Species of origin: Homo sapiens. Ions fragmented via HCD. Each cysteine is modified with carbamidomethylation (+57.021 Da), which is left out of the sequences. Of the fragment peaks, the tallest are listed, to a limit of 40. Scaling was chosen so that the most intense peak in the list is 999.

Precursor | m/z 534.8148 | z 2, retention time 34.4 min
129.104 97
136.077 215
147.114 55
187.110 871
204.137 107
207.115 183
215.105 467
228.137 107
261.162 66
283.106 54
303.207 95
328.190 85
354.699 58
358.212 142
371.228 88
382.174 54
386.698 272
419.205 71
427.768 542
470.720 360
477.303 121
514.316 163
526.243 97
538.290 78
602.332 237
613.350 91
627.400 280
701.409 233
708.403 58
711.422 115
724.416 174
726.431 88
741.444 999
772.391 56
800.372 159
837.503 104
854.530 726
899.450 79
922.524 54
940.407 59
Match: DVINLRPNK [high]
PTMs: none; Formula: C46H81N15O14; Theoretical neutral mass: 1067.6087 Da; Measured neutral mass: 1067.615 Da
Explained peaks:
y1	147.114
y2	261.162
y3	358.212
y4	514.316
y5	627.400
y6	741.444
y6++	371.228
y7	854.530
y7++	427.768
y8++	477.303
b2	215.105
b3	328.190
b6	711.422
b8	922.524
y1-H2O	129.104
y6-NH3	724.416
y7-NH3	837.503
b5-NH3	538.290
a2	187.110
int. IN	228.137